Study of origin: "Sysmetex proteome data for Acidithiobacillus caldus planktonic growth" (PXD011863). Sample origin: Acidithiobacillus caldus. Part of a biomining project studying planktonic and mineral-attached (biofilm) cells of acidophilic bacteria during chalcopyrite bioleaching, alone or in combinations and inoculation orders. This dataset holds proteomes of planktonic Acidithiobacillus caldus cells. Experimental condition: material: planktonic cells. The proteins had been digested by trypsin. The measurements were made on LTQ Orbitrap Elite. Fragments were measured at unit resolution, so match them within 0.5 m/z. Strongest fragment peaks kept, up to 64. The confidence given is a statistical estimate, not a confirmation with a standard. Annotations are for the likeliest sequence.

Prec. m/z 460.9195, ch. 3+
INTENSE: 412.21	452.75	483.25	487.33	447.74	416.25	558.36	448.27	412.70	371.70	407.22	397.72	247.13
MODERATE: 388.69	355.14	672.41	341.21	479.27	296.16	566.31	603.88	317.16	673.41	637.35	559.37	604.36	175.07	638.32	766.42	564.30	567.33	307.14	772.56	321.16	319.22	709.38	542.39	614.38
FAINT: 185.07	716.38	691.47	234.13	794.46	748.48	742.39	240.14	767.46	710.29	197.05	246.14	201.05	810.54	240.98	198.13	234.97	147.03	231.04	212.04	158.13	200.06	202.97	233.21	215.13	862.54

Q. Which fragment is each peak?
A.
246.14  y(2) +AR
317.16  y(3) +A
416.25  y(4) +V
487.33  y(5) +A
558.36  y(6) +A
672.41  y(7) +N
709.38  b(6)
355.14  b(6)++
412.21  b(7)++ +N
447.74  b(8)++ +A
483.25  b(9)++ +A
158.13  y(1)-NH3
691.47  b(6)-H2O
147.03  a(2)
175.07  b(2) or y(1)
603.88  y(11)++ or b(12)++
559.37  y(6) M+1
710.29  b(6) M+1

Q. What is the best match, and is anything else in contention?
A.
1. SSQRIHNAAVAAR | 99%

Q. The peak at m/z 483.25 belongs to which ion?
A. The annotation at m/z 483.25 is b(9)++, which stands for the first 9 residues (SSQRIHNAA), charge 2+.